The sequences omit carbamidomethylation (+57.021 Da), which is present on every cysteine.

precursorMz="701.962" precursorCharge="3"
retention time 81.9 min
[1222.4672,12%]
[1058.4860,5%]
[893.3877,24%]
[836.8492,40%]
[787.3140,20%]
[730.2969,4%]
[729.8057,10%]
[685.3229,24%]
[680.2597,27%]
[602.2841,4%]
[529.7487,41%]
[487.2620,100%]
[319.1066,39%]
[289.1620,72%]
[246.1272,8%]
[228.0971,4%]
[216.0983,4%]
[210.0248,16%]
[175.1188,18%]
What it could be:
#1 TGCLVDVHCDETDDPQSR 99%
Modified residues: only the fixed ones
Molecular formula: C82H130N26O35S2
Calculated mass: 2102.8633 Da
Backbone bonds with an ion: 9 of 17
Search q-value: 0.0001
Source protein: Cytosine deaminase / isoguanine deaminase (codA, Q88I13)
Stretches of unproven order: T1-C3, C9-D13, P15-S17
Annotation: 175.1188 = y1, 216.0983 = int(QS), 319.1066 = b3, 487.2620 = y4, 602.2841 = y5, 680.2597 = y11^2+, 729.8057 = y12^2+, 787.3140 = y13^2+, 836.8492 = y14^2+, 893.3877 = y15^2+, 1222.4672 = y10

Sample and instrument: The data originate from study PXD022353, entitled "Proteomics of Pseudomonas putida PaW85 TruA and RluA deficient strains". Taxonomy: Pseudomonas putida KT2440. Sample details: strain: PaW85 (KT2440 isogenic); material: whole cells; genotype: truA deletion; medium: M9 glucose + casamino acids; time: mid-log phase. The proteins were cleaved with trypsin. The experiment used LTQ Orbitrap XL as its mass spectrometer.